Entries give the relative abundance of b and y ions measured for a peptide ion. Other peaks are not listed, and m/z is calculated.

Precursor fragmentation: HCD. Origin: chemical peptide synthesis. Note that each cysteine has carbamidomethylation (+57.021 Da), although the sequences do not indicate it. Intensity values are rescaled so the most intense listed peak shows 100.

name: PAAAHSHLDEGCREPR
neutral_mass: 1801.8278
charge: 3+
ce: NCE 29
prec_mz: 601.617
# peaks
169.097: 29 b2
240.134: 27 b3
272.172: 100 y2
311.171: 20 b4
387.687: 10 y6 2+
448.230: 16 b5
452.209: 56 y7 2+
535.262: 15 b6
566.264: 12 y9 2+
634.794: 25 y10 2+
678.310: 66 y11 2+
746.839: 80 y12 2+
766.339: 67 b14 2+
782.358: 41 y13 2+
817.876: 54 y14 2+
853.395: 33 y15 2+
900.432: 17 b9
903.410: 14 y7

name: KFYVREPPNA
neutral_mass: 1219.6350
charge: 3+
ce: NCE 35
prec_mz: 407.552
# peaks
204.098: 3 y2
276.171: 5 b2
301.151: 1 y3
347.705: 9 b5 2+
412.227: 100 b6 2+
439.234: 3 b3
460.753: 62 b7 2+
509.279: 8 b8 2+
538.302: 1 b4
566.301: 5 b9 2+
694.404: 2 b5
823.446: 3 b6
920.499: 2 b7

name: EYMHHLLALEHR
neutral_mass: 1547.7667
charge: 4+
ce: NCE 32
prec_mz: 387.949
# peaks
156.593: 18 y2 2+
175.119: 47 y1
246.813: 1 y6 3+
271.123: 1 b6 3+
277.656: 16 y4 2+
284.508: 1 y7 3+
293.113: 1 b2
312.178: 100 y2
313.174: 28 y5 2+
330.194: 5 y8 3+
369.716: 9 y6 2+
370.192: 16 b9 3+
375.881: 12 y9 3+
419.561: 6 y10 3+
426.259: 2 y7 2+
441.220: 65 y3
458.892: 1 b11 3+
462.723: 1 b7 2+
473.915: 1 y11 3+
494.788: 12 y8 2+
498.242: 1 b8 2+
554.305: 44 y4
561.213: 1 b4
563.317: 5 y9 2+
625.342: 52 y5
628.838: 1 y10 2+
698.271: 1 b5
738.426: 15 y6
811.356: 1 b6
851.510: 7 y7
924.440: 1 b7
988.569: 1 y8
995.477: 1 b8

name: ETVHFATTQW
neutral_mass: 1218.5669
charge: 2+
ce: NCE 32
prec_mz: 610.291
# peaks
205.097: 100 y1
231.098: 6 b2
333.156: 13 y2
467.225: 47 b4
614.293: 58 b5
685.330: 53 b6
786.378: 38 b7
887.426: 19 b8
1015.484: 28 b9

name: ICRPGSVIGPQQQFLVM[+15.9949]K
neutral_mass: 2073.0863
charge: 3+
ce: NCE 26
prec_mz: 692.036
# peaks
147.113: 13 y1
274.122: 3 b2
294.148: 38 y2
336.168: 4 b6 2+
385.703: 20 b7 2+
391.217: 2 y6 2+
393.217: 29 y3
430.223: 15 b3
442.245: 14 b8 2+
470.755: 20 b9 2+
506.301: 25 y4
519.276: 7 y8 2+
519.282: 7 b10 2+
567.802: 89 y9 2+
583.311: 9 b11 2+
584.297: 2 b5
596.313: 62 y10 2+
647.340: 12 b12 2+
652.855: 20 y11 2+
653.369: 36 y5
671.329: 23 b6
711.370: 19 b13 2+
770.398: 83 b7
781.428: 24 y6
784.904: 14 b14 2+
822.943: 4 y15 2+
841.446: 10 b15 2+
883.482: 100 b8
890.980: 4 b16 2+
900.993: 3 y16 2+
909.486: 25 y7
940.503: 82 b9
964.498: 2 b17 2+
981.008: 3 y17 2+
1037.545: 9 y8
1037.556: 9 b10
1134.598: 19 y9
1165.615: 8 b11
1191.619: 29 y10
1293.673: 4 b12

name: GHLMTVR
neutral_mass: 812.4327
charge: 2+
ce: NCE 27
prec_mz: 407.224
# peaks
175.119: 10 y1
195.088: 93 b2
274.187: 2 y2
308.172: 20 b3
375.235: 9 y3
378.713: 19 y6 2+
439.212: 1 b4
506.276: 54 y4
540.260: 1 b5
619.360: 100 y5
639.328: 1 b6

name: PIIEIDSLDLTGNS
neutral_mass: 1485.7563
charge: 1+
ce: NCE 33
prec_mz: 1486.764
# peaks
211.144: 58 b2
220.093: 1 y2
324.228: 37 b3
378.162: 2 y4
453.271: 100 b4
566.355: 25 b5
681.382: 29 b6
768.414: 15 b7
881.498: 4 b8
996.525: 23 b9
1210.656: 1 b11

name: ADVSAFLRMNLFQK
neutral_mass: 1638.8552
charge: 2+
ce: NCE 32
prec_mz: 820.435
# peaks
147.113: 48 y1
187.071: 24 b2
275.171: 43 y2
286.140: 29 b3
373.172: 19 b4
422.240: 47 y3
430.735: 2 b8 2+
444.209: 11 b5
535.324: 13 y4
553.277: 13 b10 2+
591.277: 8 b6
598.834: 10 y9 2+
609.819: 13 b11 2+
634.353: 13 y10 2+
649.367: 7 y5
677.869: 27 y11 2+
704.361: 5 b7
727.403: 84 y12 2+
780.407: 9 y6
784.916: 11 y13 2+
860.462: 20 b8
936.508: 22 y7
991.503: 13 b9
1049.592: 31 y8
1105.546: 56 b10
1196.661: 43 y9
1218.630: 85 b11
1267.698: 33 y10
1354.730: 56 y11
1365.698: 100 b12
1453.798: 3 y12
1493.757: 40 b13